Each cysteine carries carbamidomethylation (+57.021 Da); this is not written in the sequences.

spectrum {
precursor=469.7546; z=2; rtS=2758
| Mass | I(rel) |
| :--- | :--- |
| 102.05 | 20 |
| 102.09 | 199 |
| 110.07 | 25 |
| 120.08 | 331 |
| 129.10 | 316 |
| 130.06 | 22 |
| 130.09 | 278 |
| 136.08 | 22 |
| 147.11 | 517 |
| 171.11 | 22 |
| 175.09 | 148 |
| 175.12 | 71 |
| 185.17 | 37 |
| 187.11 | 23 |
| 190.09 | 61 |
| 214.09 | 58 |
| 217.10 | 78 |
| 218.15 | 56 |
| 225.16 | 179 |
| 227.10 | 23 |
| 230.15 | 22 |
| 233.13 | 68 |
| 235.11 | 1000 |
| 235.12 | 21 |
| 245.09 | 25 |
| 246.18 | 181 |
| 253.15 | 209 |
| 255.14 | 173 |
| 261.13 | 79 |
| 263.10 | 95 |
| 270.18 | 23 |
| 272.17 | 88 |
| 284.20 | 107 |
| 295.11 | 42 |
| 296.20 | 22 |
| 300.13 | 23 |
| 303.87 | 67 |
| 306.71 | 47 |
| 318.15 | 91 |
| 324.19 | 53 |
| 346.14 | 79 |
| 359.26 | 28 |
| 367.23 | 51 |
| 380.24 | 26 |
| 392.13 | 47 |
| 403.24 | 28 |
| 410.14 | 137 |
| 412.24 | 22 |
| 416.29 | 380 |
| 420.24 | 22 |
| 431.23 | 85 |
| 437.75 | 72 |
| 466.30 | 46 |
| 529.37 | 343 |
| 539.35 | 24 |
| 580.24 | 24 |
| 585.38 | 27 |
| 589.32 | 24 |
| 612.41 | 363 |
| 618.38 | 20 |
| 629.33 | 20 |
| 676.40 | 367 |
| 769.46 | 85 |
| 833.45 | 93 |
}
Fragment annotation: y1+ at 147.11, y2+ at 246.18, y3+ at 359.26, y4+ at 416.29, y5+ at 529.37, y6+ at 676.40, y7++ at 412.24, b2+ at 263.10, b3+ at 410.14, b5+ at 580.24, y1-H2O+ at 129.10, y1-NH3+ at 130.09, y6-CH4SO+ at 612.41, y7-CH4SO++ at 380.24, b2-H2O+ at 245.09, b3-CH4SO+ at 346.14, b3-H2O+ at 392.13, b6-CH4SO+ at 629.33, a2+ at 235.11, prec-CH4SO++ at 437.75, int(IG) at 171.11, int(M[Oxidation]I-CO) at 233.13, int(M[Oxidation]I) at 261.13, int(GLV) at 270.18, int(IGL) at 284.20, int(FM[Oxidation]) at 295.11, int(M[Oxidation]IG) at 318.15, int(M[Oxidation]IGL) at 431.23, imm F at 120.08
Assignment: DFM[Oxidation]IGLVK
Conf.: 99%
Other contenders: none close
Modifications: oxidation on M3; Formula: C43H71N9O12S; Calculated monoisotopic mass: 937.4943 Da; Mass error: +0.4 ppm; Matched intensity: 70%; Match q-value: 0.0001; From protein: Collagen alpha-6(VI) chain (COL6A6, A6NMZ7); Protein positions: 830-837; Species: Homo sapiens; Observed mass: 937.495 Da; Order not fixed by the main ion series: none

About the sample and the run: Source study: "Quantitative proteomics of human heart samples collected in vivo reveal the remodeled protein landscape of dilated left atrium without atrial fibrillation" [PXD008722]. Sample from Homo sapiens. Sample details: material: right atrium biopsy; clinical group: mitral valve regurgitation; fraction: 3. Digestion was done with trypsin. How were the spectra acquired? On Q Exactive, using HCD.